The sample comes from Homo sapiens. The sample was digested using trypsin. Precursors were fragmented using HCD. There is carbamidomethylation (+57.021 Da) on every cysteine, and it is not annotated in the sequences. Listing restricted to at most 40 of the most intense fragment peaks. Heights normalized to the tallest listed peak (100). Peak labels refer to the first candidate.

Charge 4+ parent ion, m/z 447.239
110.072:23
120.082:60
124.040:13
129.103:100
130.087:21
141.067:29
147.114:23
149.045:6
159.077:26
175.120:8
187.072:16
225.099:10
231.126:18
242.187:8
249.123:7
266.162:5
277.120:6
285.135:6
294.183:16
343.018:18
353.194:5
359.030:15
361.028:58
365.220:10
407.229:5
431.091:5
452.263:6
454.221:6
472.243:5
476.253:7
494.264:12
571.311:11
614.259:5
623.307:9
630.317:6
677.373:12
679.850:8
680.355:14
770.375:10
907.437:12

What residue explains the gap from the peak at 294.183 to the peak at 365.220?
Subtraction gives 71.037, which matches the residue mass of alanine (A) (71.037).

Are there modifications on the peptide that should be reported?
None to report.

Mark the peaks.
129.103 y1-H2O, 120.082 Imm-F, 159.077 a2, 147.114 y1, 110.072 Imm-H, 130.087 y1-NH3, 187.072 b2, 294.183 y2, 494.264 y4, 907.437 y7, 225.099 internal SH, 365.220 y3, 770.375 y6, 623.307 y5, 242.187 internal LK, 679.850 y11^2, 249.123 internal FE-CO, 476.253 y4-H2O, 630.317 y10^2, 452.263 internal KVSH, 454.221 y7^2, 285.135 internal HF, 277.120 internal FE, 266.162 internal HK, 353.194 internal SHK

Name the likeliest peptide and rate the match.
{"GELKVSHKHFEEAFK": "very strong"}

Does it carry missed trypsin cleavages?
Yes, 2; the enzyme did not cut after K4 and K8.

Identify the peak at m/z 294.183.
m/z 294.183 is due to y2, that is, the last 2 residues (FK), charge 1+.

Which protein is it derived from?
Nuclear valosin-containing protein-like (NVL, O15381), residues 819 to 833.